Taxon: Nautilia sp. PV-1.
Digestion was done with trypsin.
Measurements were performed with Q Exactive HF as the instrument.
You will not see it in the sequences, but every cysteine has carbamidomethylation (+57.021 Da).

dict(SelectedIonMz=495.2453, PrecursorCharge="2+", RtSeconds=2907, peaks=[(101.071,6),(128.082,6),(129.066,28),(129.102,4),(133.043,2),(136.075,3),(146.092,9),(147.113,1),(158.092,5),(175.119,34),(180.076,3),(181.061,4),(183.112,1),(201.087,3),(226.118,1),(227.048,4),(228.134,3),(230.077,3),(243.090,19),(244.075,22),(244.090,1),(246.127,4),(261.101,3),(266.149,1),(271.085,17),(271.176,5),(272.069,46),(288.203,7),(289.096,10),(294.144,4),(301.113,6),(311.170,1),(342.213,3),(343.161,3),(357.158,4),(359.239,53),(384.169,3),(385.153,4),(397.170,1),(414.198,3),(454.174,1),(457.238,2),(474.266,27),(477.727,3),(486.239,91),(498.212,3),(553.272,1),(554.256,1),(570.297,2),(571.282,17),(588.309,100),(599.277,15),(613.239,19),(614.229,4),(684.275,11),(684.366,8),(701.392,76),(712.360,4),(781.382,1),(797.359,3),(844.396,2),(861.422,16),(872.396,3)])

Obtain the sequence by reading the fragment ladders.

The precursor is at m/z 495.2453, its charge is 2+, and its neutral mass is 988.476 Da.

y ladder (C-terminus first), start = water + proton (19.018):
y1 175.119: +156.101 = R
y2 288.203: +113.084 = L/I
y3 359.239: +71.036 = A
y4 474.266: +115.027 = D
y5 588.309: +114.043 = N
y6 701.392: +113.083 = L/I
y7 861.422: +160.030 = C(+57.02)
Difference between MH+ and the last y ion: 128.06 = Q

Spectrum assigned to QCINDALR (calc. 988.476 Da). The mass differences alone cannot distinguish L from I.

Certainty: 0.99
Fragment assignments: 588.309 [y5]; 486.239 [parent-H2O++]; 701.392 [y6]; 359.239 [y3]; 272.069 [b2-NH3]; 175.119 [y1]; 474.266 [y4]; 613.239 [b5-H2O]; 271.085 [b2-H2O]; 571.282 [y5-NH3]; 861.422 [y7]; 684.275 [b6-H2O]; 289.096 [b2]; 684.366 [y6-NH3]; 288.203 [y2]; 101.071 [a1]; 301.113 [int NDA]; 271.176 [y2-NH3]; 158.092 [y1-NH3]; 385.153 [b3-NH3]; 342.213 [y3-NH3]; 261.101 [a2]; 228.134 [int IN]; 498.212 [b4-H2O]; 414.198 [int INDA]; 230.077 [int ND]; 384.169 [b3-H2O]; 343.161 [int IND]; 797.359 [b7-H2O]; 844.396 [y7-NH3]; 133.043 [immonium C(cam)]; 570.297 [y5-H2O]; 457.238 [y4-NH3]